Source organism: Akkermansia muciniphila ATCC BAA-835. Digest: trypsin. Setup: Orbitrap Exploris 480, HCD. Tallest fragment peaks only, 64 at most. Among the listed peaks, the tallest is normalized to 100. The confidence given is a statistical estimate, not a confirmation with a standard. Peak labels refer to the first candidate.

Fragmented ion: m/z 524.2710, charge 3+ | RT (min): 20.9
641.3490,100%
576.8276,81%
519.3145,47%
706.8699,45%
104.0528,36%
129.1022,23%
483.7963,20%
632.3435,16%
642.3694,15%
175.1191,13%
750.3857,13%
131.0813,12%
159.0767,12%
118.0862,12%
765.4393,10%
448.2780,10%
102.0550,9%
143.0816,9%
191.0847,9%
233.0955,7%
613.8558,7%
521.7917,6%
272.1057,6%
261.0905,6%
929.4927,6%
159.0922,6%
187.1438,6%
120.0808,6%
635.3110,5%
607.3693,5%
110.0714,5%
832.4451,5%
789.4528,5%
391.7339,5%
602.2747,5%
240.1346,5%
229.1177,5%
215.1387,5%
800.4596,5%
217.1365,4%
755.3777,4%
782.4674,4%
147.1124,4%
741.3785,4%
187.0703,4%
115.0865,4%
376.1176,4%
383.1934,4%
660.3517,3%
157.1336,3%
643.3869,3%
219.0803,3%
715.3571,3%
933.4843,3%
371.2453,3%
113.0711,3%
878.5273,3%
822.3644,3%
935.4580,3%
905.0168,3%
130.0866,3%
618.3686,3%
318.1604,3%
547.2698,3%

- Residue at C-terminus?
  R (arginine).

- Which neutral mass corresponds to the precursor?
  1569.791 Da; that is (m/z − 1.00728) times 3.

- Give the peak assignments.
  y1 (175.1191), y7 (782.4674), y7++ (391.7339), y8++ (448.2780), y9++ (483.7963), y10++ (519.3145), y11++ (576.8276), y12++ (641.3490), y13++ (706.8699), y14++ (750.3857), b2 (159.0767), y5-NH3 (607.3693), y7-NH3 (765.4393), y8-NH3 (878.5273), y12-H2O++ (632.3435), y14-H2O++ (741.3785), b3-H2O (272.1057), a2 (131.0813), internal AA-CO (115.0865), internal AA (143.0816), internal DA (187.0703), internal SM-CO (191.0847), internal SM (219.0803), internal ME-CO (233.0955), internal ME (261.0905), internal MED (376.1176), imm E (102.0550), imm M (104.0528)

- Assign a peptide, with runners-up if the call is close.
  ASMEDAALSAPRPVR (high)

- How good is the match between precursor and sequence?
  Since the calculated m/z is 524.2717, the error works out to -1.4 ppm.

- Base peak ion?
  At m/z 641.3490: y12++, corresponding to the last 12 residues (EDAALSAPRPVR), charge 2+.

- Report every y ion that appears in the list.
  y1, y7, y8, y9, y10, y11, y12, y13 and y14.

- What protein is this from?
  Cell divisionFtsK/SpoIIIE (Amuc_2076, B2UPB4), residues 204 to 218.